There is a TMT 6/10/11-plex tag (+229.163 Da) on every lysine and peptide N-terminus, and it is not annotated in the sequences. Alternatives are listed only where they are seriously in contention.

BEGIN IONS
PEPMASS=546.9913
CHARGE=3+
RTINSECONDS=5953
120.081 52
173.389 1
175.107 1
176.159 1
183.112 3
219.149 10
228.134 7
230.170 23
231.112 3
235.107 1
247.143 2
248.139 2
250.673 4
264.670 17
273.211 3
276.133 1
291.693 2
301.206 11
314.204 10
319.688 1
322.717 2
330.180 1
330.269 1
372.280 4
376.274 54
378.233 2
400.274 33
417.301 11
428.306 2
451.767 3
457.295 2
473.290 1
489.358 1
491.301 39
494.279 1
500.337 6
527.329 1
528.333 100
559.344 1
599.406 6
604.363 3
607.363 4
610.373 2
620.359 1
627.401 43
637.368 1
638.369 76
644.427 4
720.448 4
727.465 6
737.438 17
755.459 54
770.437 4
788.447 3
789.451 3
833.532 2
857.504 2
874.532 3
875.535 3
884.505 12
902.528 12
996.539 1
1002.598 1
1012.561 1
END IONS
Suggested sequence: AVQVQFVFDK, probability 0.99
PTMs: only the fixed ones
Molecular formula: C72[13C]8H125N15[15N]2O19
Precursor error: -1.6 ppm
Intensity explained: 85%
Bonds covered: 9 of 9
Protein: Carboxylic ester hydrolase (alpha-Est7, Q9VIB5)
Organism: Drosophila melanogaster
Observed mass: 1637.952 Da
Stretches of unproven order: none
Peak annotations:
376.274 → y_1
491.301 → y_2
638.369 → y_3
319.688 → y_3²⁺
737.438 → y_4
884.505 → y_5
1012.561 → y_6
301.206 → b_1
400.274 → b_2
528.333 → b_3
627.401 → b_4
755.459 → b_5
902.528 → b_6
473.290 → y_2-H2O
620.359 → y_3-H2O
610.373 → b_4-NH3
273.211 → a_1
372.280 → a_2
500.337 → a_3
599.406 → a_4
727.465 → a_5
874.532 → a_6
219.149 → internal FV-CO
228.134 → internal VQ
247.143 → internal FV
248.139 → internal QF-CO
276.133 → internal QF
120.081 → immonium F
230.170 → intact tag

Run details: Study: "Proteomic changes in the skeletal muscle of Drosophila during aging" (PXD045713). Species sampled: Drosophila melanogaster. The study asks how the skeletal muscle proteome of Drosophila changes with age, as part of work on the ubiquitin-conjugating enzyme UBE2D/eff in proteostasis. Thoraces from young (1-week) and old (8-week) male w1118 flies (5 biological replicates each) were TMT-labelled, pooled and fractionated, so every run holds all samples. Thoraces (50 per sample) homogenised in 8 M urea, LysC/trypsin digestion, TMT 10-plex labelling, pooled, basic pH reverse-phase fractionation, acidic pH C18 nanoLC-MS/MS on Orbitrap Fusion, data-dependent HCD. Sample conditions: run type: fraction series; strain: w1118; material: thorax (skeletal muscle), male; mixed conditions: age 1 week and 8 weeks; fraction: 4. Protease used: trypsin. Spectra were acquired by HCD fragmentation; the instrument was Orbitrap Fusion.